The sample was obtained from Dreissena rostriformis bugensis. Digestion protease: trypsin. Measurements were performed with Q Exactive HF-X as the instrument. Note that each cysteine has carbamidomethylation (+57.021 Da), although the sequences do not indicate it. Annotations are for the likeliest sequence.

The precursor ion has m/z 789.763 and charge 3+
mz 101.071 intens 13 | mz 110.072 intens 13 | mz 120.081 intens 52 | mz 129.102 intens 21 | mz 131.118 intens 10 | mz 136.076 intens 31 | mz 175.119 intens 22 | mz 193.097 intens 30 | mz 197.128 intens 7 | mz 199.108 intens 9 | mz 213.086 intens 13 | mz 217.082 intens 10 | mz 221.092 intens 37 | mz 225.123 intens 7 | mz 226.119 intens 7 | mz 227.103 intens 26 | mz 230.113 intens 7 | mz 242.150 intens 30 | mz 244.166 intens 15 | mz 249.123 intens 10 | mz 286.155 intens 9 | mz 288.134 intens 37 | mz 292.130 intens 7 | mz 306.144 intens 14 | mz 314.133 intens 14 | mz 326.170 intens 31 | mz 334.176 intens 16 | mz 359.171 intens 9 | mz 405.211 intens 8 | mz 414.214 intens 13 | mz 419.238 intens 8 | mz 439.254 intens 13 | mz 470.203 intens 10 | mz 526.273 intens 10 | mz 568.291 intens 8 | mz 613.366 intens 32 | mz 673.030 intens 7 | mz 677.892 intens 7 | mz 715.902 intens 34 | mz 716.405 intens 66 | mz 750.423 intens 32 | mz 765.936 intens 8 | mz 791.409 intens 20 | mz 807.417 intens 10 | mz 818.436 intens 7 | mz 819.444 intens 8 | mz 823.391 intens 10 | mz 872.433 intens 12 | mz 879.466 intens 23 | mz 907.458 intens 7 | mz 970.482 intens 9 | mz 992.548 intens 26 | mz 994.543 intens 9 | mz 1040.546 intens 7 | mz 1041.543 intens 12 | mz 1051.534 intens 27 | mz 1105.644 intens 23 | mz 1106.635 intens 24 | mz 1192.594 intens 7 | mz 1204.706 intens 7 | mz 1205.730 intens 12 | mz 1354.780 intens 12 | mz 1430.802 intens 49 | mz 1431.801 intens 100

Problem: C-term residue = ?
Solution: R, arginine.

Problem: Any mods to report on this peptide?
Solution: None to report.

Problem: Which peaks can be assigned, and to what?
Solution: [(175.119, "y1"), (613.366, "y5"), (750.423, "y6"), (879.466, "y7"), (992.548, "y8"), (1105.644, "y9"), (1204.706, "y10"), (1430.802, "y12"), (715.902, "y12²⁺"), (221.092, "b2"), (334.176, "b3"), (193.097, "a2"), (230.113, "int. AGT"), (288.134, "int. GTF-H2O"), (306.144, "int. GTF"), (326.170, "int. VPE"), (405.211, "int. YLQ"), (439.254, "int. PEVI"), (101.071, "Imm-Q"), (110.072, "Imm-H"), (120.081, "Imm-F"), (136.076, "Imm-Y")]

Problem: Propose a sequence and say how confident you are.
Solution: GYLQAGTFVPEVIIEHPELVR
Confidence in the match: 0.98
Lower-ranked matches: none

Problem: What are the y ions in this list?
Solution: y1, y5, y6, y7, y8, y9, y10 and y12.

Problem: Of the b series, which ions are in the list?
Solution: b2 and b3.

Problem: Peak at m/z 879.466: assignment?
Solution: mz=879.466; ion=y7; description=the last 7 residues (EHPELVR), charge 1+